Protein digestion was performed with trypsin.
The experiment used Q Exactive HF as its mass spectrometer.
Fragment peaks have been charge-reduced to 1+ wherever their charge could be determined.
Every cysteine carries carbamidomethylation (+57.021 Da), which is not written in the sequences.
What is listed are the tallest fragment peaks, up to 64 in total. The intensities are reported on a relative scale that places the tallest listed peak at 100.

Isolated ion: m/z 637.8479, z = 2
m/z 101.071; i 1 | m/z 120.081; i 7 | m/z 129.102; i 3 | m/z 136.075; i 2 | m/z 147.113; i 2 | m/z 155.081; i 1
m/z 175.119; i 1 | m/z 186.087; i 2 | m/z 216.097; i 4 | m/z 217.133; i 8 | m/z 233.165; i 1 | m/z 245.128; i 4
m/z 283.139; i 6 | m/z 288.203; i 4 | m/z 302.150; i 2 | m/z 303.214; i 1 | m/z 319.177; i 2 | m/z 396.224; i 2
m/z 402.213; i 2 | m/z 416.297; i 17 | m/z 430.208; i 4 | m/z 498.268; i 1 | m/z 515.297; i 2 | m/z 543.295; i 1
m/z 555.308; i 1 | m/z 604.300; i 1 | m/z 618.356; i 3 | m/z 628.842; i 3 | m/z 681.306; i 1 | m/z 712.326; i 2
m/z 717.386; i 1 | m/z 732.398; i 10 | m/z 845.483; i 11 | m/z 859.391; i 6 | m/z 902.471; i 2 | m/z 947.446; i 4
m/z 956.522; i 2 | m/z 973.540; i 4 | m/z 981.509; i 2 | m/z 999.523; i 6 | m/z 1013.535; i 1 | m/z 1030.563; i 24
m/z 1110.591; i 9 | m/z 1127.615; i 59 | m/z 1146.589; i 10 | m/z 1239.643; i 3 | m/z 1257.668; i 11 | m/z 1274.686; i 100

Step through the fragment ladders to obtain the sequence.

The precursor appears at m/z 637.8479 with charge 2+; its neutral mass is 1273.681 Da.

y series, C-terminal end first, starting from the mass of water plus a proton (19.018):
y1 147.113: +128.095 = K
y2 303.214: +156.101 = R
y3 416.297: +113.083 = L/I
y5 618.356: +202.059 = a mass that would fit A + M, or D + S
y6 732.398: +114.042 = N
y7 845.483: +113.085 = L/I
y8 973.540: +128.057 = Q
y9 1030.563: +57.023 = G
y10 1127.615: +97.052 = P
Whole peptide (MH+) minus the last y ion: 147.07 = F

Stepping through the b ions from the N-terminus, beginning from a proton (1.007):
b2 245.128: +244.121 = a mass that would fit F + P, or L/I + M
b3 302.150: +57.022 = G
b4 430.208: +128.058 = Q
b5 543.295: +113.087 = L/I
b? 859.391: +316.096 = residues left unassigned
How far from the last b ion to MH+ minus water? 397.29 = residues left unassigned

These steps get as far as FPGQLN(202.059 Da)LRK, leaving the gaps open. Read L as L or I.

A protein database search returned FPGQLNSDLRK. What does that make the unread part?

- SD: calculated 202.059, observed 202.059
Its calculated mass is 1273.678 Da, and the precursor gives 1273.681.

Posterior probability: 0.99
Assigned peaks: 1274.69 parent, 1127.62 y10, 1030.56 y9, 416.30 y3, 845.48 y7, 732.40 y6, 217.13 a2, 120.08 imm(F), 859.39 b8, 283.14 int(PGQ), 245.13 b2, 430.21 b4, 973.54 y8, 628.84 parent-H2O(2+), 618.36 y5, 129.10 y1-H2O, 396.22 int(PGQL), 147.11 y1, 956.52 y8-NH3, 302.15 b3, 186.09 int(GQ), 515.30 a5, 402.21 a4, 155.08 int(PG), 543.30 b5, 101.07 imm(Q), 555.31 y10-H2O(2+), 1013.54 y9-NH3, 303.21 y2